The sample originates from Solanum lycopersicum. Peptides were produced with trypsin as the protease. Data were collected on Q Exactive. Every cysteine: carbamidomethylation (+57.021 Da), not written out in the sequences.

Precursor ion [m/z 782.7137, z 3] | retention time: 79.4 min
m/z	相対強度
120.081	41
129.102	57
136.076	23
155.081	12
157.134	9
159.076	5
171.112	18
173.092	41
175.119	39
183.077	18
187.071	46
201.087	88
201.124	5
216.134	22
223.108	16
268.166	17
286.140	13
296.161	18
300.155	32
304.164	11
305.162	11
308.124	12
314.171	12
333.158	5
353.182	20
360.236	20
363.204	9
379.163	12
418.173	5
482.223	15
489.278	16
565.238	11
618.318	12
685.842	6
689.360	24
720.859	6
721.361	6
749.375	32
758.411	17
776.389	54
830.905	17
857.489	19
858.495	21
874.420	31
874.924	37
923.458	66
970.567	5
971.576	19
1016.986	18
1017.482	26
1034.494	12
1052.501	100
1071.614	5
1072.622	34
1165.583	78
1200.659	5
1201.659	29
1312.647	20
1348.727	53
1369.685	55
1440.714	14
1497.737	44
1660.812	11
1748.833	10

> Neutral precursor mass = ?
2345.119 Da; that is (m/z − 1.00728) times 3.

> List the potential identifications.
EAIGEVSYGAGFIEFSAEEGKR
Match probability: 0.99

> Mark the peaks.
[(120.081, "imm(F)"), (136.076, "imm(Y)"), (159.076, "internal SA"), (171.112, "internal IG"), (173.092, "a2"), (175.119, "y1"), (183.077, "b2-H2O"), (187.071, "internal GE"), (201.087, "b2"), (286.140, "internal GEV"), (296.161, "b3-H2O"), (300.155, "internal IGE"), (308.124, "internal SYG"), (314.171, "b3"), (333.158, "internal GAGF"), (353.182, "b4-H2O"), (360.236, "y3"), (379.163, "internal SYGA"), (482.223, "b5-H2O"), (489.278, "y4"), (618.318, "y5"), (689.360, "y6"), (720.859, "y13 2+"), (721.361, "y13 2+ iso1"), (749.375, "y14 2+"), (776.389, "y7"), (830.905, "y15 2+"), (874.420, "y16 2+"), (874.924, "y16 2+ iso1"), (923.458, "y8"), (1016.986, "y19 2+"), (1017.482, "y19 2+ iso1"), (1052.501, "y9"), (1165.583, "y10"), (1312.647, "y11"), (1369.685, "y12"), (1440.714, "y13"), (1497.737, "y14"), (1660.812, "y15")]
Probably co-isolated: SKFETLVNNLIER [z=2] - b2 216.134, y2 304.164, b3 363.204, y6 758.411, y7 857.489, y8 970.567, y9 1071.614, y10 1200.659